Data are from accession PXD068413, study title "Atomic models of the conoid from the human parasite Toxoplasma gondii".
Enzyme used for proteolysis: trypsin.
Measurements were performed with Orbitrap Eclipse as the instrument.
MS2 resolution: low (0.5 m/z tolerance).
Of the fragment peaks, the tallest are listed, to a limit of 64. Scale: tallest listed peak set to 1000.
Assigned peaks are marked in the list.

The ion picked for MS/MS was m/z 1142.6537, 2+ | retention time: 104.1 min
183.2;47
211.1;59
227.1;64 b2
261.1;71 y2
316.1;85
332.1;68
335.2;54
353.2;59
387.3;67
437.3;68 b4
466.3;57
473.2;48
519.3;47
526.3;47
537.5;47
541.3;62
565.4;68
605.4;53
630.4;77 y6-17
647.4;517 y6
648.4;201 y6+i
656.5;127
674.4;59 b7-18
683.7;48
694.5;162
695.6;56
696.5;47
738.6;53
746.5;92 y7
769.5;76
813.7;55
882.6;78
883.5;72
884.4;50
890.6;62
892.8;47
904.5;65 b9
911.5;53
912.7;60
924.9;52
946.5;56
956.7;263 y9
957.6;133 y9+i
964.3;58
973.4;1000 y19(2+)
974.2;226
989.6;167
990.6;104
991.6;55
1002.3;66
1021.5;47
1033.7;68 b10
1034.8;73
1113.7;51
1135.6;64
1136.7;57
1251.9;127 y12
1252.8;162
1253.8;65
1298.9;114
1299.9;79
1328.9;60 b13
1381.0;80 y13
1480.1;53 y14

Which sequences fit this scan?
{"EPLPPGTLVEPVVPLVPFAANK": 0.99}

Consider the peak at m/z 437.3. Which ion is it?
Peak at m/z 437.3, assigned b4: the first 4 residues (EPLP), charge 1+.

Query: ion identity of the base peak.
The ion y19(2+) gives the peak at m/z 973.4; it corresponds to the last 19 residues (PPGTLVEPVVPLVPFAANK), charge 2+.

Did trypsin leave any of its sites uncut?
No site was missed.